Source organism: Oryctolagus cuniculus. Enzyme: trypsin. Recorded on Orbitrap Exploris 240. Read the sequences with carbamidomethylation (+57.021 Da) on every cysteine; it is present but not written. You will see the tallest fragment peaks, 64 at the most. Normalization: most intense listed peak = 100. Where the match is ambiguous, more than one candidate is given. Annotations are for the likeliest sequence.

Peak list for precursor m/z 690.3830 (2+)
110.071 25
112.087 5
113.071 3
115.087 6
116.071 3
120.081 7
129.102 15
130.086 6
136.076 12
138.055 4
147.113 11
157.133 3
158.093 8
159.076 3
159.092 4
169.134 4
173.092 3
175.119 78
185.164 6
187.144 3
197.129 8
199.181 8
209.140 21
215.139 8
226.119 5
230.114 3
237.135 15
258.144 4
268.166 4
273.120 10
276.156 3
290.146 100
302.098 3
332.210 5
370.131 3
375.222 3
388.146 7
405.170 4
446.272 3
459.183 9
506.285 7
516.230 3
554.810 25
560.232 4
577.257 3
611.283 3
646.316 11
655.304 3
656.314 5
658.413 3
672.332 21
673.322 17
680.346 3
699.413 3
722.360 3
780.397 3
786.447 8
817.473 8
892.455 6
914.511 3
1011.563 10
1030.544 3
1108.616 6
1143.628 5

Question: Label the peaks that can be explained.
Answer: y1 +K at 147.113 | y2 +E at 276.156 | y3 +V at 375.222 | y6 +LGI at 658.413 | y10 at 1030.544 | y11 +I at 1143.628 | b2 +HV at 237.135 | b9 at 892.455 | y1-H2O at 129.102 | y1-NH3 at 130.086 | y2-H2O at 258.144 | b3-H2O at 332.210 | a2 at 209.140 | Imm-H at 110.071

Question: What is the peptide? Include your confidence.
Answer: HVIAEGDLGIVEK
Assignment confidence: 99%
Likely also present: TGLPPQSAATLPAR/2 at m/z 690.39, with b2 at 159.076 | y1 at 175.119 | y7 at 699.413 | y8 at 786.447 | y9 at 914.511 | y10 at 1011.563 | y11 at 1108.616